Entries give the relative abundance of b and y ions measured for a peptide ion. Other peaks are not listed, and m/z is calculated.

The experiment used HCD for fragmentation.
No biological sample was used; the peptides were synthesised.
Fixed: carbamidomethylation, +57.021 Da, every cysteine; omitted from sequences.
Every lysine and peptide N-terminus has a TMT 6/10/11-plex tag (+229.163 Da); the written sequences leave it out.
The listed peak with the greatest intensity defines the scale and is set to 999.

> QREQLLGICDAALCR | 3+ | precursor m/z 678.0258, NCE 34
(590.31, 999) y5
(721.88, 833) b10²⁺
(175.12, 500) y1
(499.30, 500) b6²⁺
(527.81, 500) b7²⁺
(865.37, 500) y7
(386.22, 333) b4²⁺
(442.76, 333) b5²⁺
(584.36, 333) b8²⁺
(705.33, 333) y6
(757.40, 333) b11²⁺
(792.92, 333) b12²⁺
(1035.47, 333) y9
(322.19, 166) b3²⁺
(519.27, 166) y4
(664.37, 166) b9²⁺

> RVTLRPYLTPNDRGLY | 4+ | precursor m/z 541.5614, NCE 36
(834.41, 999) y7
(443.94, 918) b9³⁺
(417.71, 702) y7²⁺
(182.08, 621) y1
(552.65, 459) b12³⁺
(508.29, 405) y4
(410.26, 338) b8³⁺
(737.36, 338) y6
(665.41, 297) b9²⁺
(193.64, 243) b1²⁺
(372.57, 230) b7³⁺
(558.35, 216) b7²⁺
(514.31, 189) b11³⁺
(614.89, 189) b8²⁺
(623.31, 189) y5
(428.29, 175) b5²⁺
(623.69, 108) b14³⁺
(661.39, 108) b15³⁺
(935.46, 108) y8
(285.86, 95) b5³⁺
(476.30, 95) b10³⁺
(604.69, 81) b13³⁺
(828.48, 67) b12²⁺
(350.24, 54) b4²⁺
(386.27, 54) b1
(593.32, 54) y15³⁺
(770.96, 54) b11²⁺
(295.17, 40) y2
(889.48, 40) y15²⁺
(243.17, 27) b2²⁺
(293.70, 27) b3²⁺
(318.21, 27) b6³⁺
(476.82, 27) b6²⁺
(839.95, 27) y14²⁺
(1048.54, 27) y9
(789.43, 13) y13²⁺

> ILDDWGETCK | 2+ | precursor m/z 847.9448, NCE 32
(686.39, 999) b4
(571.37, 689) b3
(343.25, 679) b1
(1009.50, 599) y6
(823.42, 350) y5
(637.35, 340) y3
(1124.52, 330) y7
(456.34, 290) b2
(1352.64, 280) y9
(376.28, 250) y1
(536.31, 220) y2
(1239.55, 180) y8
(1058.54, 140) b7
(872.47, 130) b5
(766.40, 100) y4
(929.49, 80) b6
(1159.58, 50) b8
(1319.61, 40) b9

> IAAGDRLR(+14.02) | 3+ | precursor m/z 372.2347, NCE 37
(414.29, 999) b2
(189.13, 869) y1
(343.25, 709) b1
(229.66, 519) y3²⁺
(386.72, 400) y7²⁺
(302.22, 380) y2
(485.33, 230) b3
(657.38, 150) b5
(407.24, 140) b6²⁺
(542.35, 140) b4
(351.21, 90) y6²⁺
(772.44, 90) y7
(458.32, 60) y3
(701.41, 60) y6
(315.69, 40) y5²⁺

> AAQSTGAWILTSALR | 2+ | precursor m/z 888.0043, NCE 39
(816.44, 999) b7
(301.21, 939) b1
(175.12, 809) y1
(372.24, 749) b2
(1002.52, 619) b8
(500.30, 559) b3
(587.34, 280) b4
(745.40, 280) b6
(1275.71, 260) y12
(1474.80, 260) y14
(1087.63, 250) y10
(1115.60, 230) b9
(660.40, 200) y6
(688.38, 200) b5
(547.32, 170) y5
(446.27, 160) y4
(1403.76, 160) y13
(959.57, 150) y8
(1188.67, 140) y11
(1600.89, 120) b14
(359.24, 90) y3
(288.20, 80) y2
(773.49, 70) y7
(1030.60, 70) y9
(1228.69, 70) b10

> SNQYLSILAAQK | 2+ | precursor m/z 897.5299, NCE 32
(376.28, 999) y1
(959.61, 959) y7
(759.49, 949) y5
(646.41, 899) y4
(722.37, 899) b4
(835.45, 859) b5
(922.48, 859) b6
(575.37, 809) y3
(1148.65, 749) b8
(559.30, 679) b3
(1035.57, 649) b7
(504.33, 639) y2
(1219.69, 609) b9
(1072.69, 569) y8
(872.58, 390) y6
(1290.73, 360) b10
(1235.76, 330) y9
(317.20, 310) b1
(431.25, 310) b2
(1418.78, 230) b11
(1477.86, 150) y11
(1363.81, 130) y10
(618.38, 30) y9²⁺

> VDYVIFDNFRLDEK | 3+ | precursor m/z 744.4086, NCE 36
(575.82, 999) y7²⁺
(444.27, 509) b2
(706.40, 430) b4
(505.32, 420) y2
(894.48, 390) y12²⁺
(1081.58, 360) b7
(819.48, 330) b5
(863.95, 290) b12²⁺
(733.43, 250) y4
(951.99, 250) y13²⁺
(607.33, 240) b3
(620.35, 200) y3
(329.24, 180) b1
(376.28, 170) y1
(445.27, 100) y5²⁺
(763.41, 100) y10²⁺
(749.90, 80) b10²⁺
(812.95, 80) y11²⁺
(966.55, 70) b6
(928.48, 60) b13²⁺
(1195.62, 60) b8
(518.80, 50) y6²⁺
(706.87, 50) y9²⁺
(633.34, 40) y8²⁺
(1150.64, 40) y7
(1412.74, 40) y9
(1525.82, 30) y10
(1265.67, 20) y8
(1342.69, 20) b9
(806.44, 10) b11²⁺
(1902.98, 10) y13

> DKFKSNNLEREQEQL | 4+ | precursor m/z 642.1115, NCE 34
(769.43, 999) b13³⁺
(507.97, 771) b7³⁺
(588.68, 631) b9³⁺
(132.10, 543) y1
(545.67, 473) b8³⁺
(345.20, 456) b1
(812.11, 456) b14³⁺
(726.41, 403) b12³⁺
(469.96, 350) b6³⁺
(683.73, 245) b11³⁺
(402.93, 210) b4³⁺
(802.41, 193) y6
(351.73, 158) b2²⁺
(640.71, 140) b10³⁺
(431.94, 123) b5³⁺
(741.08, 123) y14³⁺
(260.16, 105) y2
(931.45, 105) y7
(425.27, 88) b3²⁺
(603.89, 88) b4²⁺
(1044.53, 70) y8
(704.43, 53) b6²⁺
(882.52, 53) b9²⁺
(647.41, 35) b5²⁺
(1272.62, 35) y10

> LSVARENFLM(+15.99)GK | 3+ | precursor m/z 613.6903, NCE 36
(433.30, 999) y2
(529.35, 423) b3
(580.33, 423) y3
(343.25, 384) b1
(600.39, 384) b4
(376.28, 269) y1
(378.75, 269) b5²⁺
(630.37, 269) b9²⁺
(748.91, 269) y11²⁺
(500.29, 230) b7²⁺
(573.83, 230) b8²⁺
(430.29, 192) b2
(693.42, 192) y4
(443.27, 115) b6²⁺
(954.53, 77) y6
(290.67, 38) y3²⁺
(703.89, 38) b10²⁺
(732.40, 38) b11²⁺
(1146.65, 38) b8
(1259.73, 38) b9

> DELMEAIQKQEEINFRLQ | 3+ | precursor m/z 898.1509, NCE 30
(345.20, 999) b1
(887.48, 937) b11²⁺
(952.00, 905) b12²⁺
(888.00, 780) y12²⁺
(758.93, 734) b9²⁺
(474.24, 656) b2
(847.41, 593) b5
(918.44, 546) b6
(790.46, 500) y6
(919.50, 484) y7
(923.52, 484) y13²⁺
(822.96, 453) b10²⁺
(147.08, 437) y1
(587.32, 437) b3
(718.36, 390) b4
(767.43, 375) y10²⁺
(831.46, 359) y11²⁺
(1031.53, 359) b7
(1065.56, 328) b14²⁺
(1008.54, 312) b13²⁺
(1053.56, 312) y15²⁺
(563.33, 281) y4
(677.37, 281) y5
(1110.11, 281) y16²⁺
(1176.60, 281) y9
(260.16, 250) y2
(1174.63, 250) y17²⁺
(988.04, 234) y14²⁺
(1159.59, 172) b8
(416.26, 125) y3

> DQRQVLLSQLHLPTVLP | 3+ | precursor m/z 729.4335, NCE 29
(830.99, 999) b12²⁺
(774.45, 839) b11²⁺
(705.92, 340) b10²⁺
(116.07, 220) y1
(345.20, 210) b1
(979.57, 180) b15²⁺
(229.15, 140) y2
(1036.11, 130) b16²⁺
(526.32, 100) y5
(649.37, 90) b9²⁺
(930.04, 80) b14²⁺
(921.55, 50) y16²⁺

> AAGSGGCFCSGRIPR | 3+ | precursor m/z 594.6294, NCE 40
(630.34, 999) b6
(175.12, 799) y1
(272.17, 769) y2
(790.37, 689) b7
(573.32, 480) b5
(741.34, 410) y14²⁺
(301.21, 380) b1
(516.30, 350) b4
(385.26, 270) y3
(429.27, 260) b3
(372.24, 240) b2
(705.82, 220) y13²⁺
(804.38, 180) b14²⁺
(937.44, 170) b8
(633.80, 90) y11²⁺
(845.44, 80) y7
(343.21, 70) y6²⁺
(496.76, 70) y8²⁺
(677.31, 70) y12²⁺
(685.41, 70) y6
(1097.47, 70) b9
(423.22, 50) y7²⁺
(598.38, 50) y5
(605.28, 50) y10²⁺
(299.69, 40) y5²⁺
(576.77, 40) y9²⁺
(755.86, 40) b13²⁺
(992.51, 40) y8
(1241.52, 40) b11
(1184.50, 30) b10
(1266.58, 30) y11
(1353.61, 30) y12
(271.18, 20) y4²⁺
(541.36, 20) y4